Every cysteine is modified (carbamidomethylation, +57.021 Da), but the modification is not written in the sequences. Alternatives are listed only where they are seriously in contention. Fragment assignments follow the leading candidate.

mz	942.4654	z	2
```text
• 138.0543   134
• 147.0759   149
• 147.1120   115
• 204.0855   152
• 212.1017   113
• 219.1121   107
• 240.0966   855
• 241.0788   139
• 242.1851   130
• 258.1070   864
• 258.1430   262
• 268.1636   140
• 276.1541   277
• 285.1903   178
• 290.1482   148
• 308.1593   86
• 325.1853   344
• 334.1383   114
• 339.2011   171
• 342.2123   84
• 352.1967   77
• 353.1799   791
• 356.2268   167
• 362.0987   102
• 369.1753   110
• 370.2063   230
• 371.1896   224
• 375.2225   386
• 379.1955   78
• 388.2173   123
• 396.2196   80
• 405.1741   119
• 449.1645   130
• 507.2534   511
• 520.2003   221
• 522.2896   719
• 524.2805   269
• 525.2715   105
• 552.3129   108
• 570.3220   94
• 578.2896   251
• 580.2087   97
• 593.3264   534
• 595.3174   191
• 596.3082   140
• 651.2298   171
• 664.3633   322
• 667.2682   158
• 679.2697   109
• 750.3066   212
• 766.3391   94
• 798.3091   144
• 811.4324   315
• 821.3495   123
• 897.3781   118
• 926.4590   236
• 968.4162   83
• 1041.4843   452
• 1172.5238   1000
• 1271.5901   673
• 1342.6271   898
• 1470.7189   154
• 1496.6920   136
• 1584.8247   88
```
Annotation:
147.11	y1 +K
276.15	y2 +E
375.22	y3 +V
522.29	y4 +F
593.33	y5 +A
664.36	y6 +A
811.43	y7 +F
926.46	y8 +D
1041.48	y9 +D
1172.52	y10 +M
1271.59	y11 +V
1342.63	y12 +A
258.11	b2 +EQ
371.19	b3 +L
258.14	y2-H2O
1496.69	y13-NH3
240.10	b2-H2O
241.08	b2-NH3
353.18	b3-H2O
524.28	b4-H2O
595.32	b5-H2O
219.11	internal FA
285.19	internal LK[+43.0058]
290.15	internal FAA
334.14	internal DFA
342.21	internal K[+43.0058]AV
356.23	internal LK[+43.0058]A
362.10	internal MDD
405.17	internal DFAA
449.16	internal DDFA
Plausible peptides:
#1 EQLK[+43.0058]AVMDDFAAFVEK | 0.90
Modifications: carbamylation on K4 | Theoretical neutral mass: 1882.9135 Da | Precursor error: +1.5 ppm | Intensity explained: 68% | Backbone bonds with an ion: 14 of 15 | Source protein: Albumin (ALB, P02768) | Organism: Homo sapiens | Precursor neutral mass: 1882.916 Da | Residues whose order the peaks leave open: E1-Q2

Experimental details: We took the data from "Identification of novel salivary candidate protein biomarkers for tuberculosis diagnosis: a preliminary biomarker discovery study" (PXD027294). Species sampled: Homo sapiens. Recorded for this sample: material: saliva. Peptides were generated by digestion with trypsin. Acquired on Q Exactive with HCD.